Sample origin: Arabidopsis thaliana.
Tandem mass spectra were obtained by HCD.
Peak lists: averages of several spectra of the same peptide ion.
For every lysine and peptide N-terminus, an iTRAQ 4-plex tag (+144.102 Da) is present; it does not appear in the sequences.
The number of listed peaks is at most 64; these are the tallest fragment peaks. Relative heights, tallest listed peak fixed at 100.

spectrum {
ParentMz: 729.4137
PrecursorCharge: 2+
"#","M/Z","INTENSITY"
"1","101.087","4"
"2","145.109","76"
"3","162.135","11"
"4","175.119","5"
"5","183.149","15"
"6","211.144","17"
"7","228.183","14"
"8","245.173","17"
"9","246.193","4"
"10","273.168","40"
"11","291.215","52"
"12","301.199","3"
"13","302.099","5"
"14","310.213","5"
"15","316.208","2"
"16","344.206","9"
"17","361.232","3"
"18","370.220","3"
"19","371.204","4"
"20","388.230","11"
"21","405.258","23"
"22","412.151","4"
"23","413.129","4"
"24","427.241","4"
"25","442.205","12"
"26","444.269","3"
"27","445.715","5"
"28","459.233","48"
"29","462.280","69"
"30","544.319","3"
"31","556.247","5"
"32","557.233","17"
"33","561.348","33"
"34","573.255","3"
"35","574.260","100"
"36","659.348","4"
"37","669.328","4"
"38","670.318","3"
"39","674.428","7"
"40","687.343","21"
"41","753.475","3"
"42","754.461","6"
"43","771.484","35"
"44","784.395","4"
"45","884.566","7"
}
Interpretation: QADDLPLVGNK
Assignment confidence: 99%
Molecular formula: C58[13C]6H108N16[15N]2O20
Calculated monoisotopic mass: 1456.8129 Da
Cleavages seen: 10 of 10
Residues the ladder does not order: none
Peaks accounted for: tag ion at 145.11 | internal-LP-CO at 183.15 | internal-LP at 211.14 | a1 at 245.17 | b1 at 273.17 | y1 at 291.22 | internal-ADD at 302.10 | internal-PLV at 310.21 | a2 at 316.21 | b2 at 344.21 | y2-NH3 at 388.23 | y2 at 405.26 | b3-NH3 at 442.21 | y3-H2O at 444.27 | b3 at 459.23 | y3 at 462.28 | y4-NH3 at 544.32 | b4-H2O at 556.25 | b4-NH3 at 557.23 | y4 at 561.35 | b4 at 574.26 | a5 at 659.35 | b5-H2O at 669.33 | b5-NH3 at 670.32 | y5 at 674.43 | b5 at 687.34 | y6-NH3 at 754.46 | y6 at 771.48 | b6 at 784.40 | y7 at 884.57